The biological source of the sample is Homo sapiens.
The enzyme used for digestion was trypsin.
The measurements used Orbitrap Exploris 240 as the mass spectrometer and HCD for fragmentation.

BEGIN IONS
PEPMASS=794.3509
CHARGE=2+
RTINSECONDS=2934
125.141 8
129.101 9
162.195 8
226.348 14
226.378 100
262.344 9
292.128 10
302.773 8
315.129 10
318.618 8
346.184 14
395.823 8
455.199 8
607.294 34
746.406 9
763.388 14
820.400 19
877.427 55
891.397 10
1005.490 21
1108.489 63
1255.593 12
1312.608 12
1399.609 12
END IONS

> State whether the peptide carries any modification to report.
No reportable modification.

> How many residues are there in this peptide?
The peptide is 18 residues long.

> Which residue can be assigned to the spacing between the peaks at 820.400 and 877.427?
Observed difference: 57.027. Matching residue: glycine (G). Residue mass: 57.021.

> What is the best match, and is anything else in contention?
STSGFCQGGGVGGFGGGR 99%

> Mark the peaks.
* 346.184 = y4+
* 607.294 = y7+ +GGF
* 763.388 = y9+ +GV
* 820.400 = y10+ +G
* 877.427 = y11+ +G
* 1005.490 = y12+ +Q
* 1108.489 = y13+ +C
* 1312.608 = y15+ +GF
* 1399.609 = y16+ +S
* 315.129 = b4-H2O+
* 292.128 = int(SGF)

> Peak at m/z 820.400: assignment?
The ion at m/z 820.400 is y10+, corresponding to the last 10 residues (GGVGGFGGGR), charge 1+.

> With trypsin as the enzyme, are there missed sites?
It has none.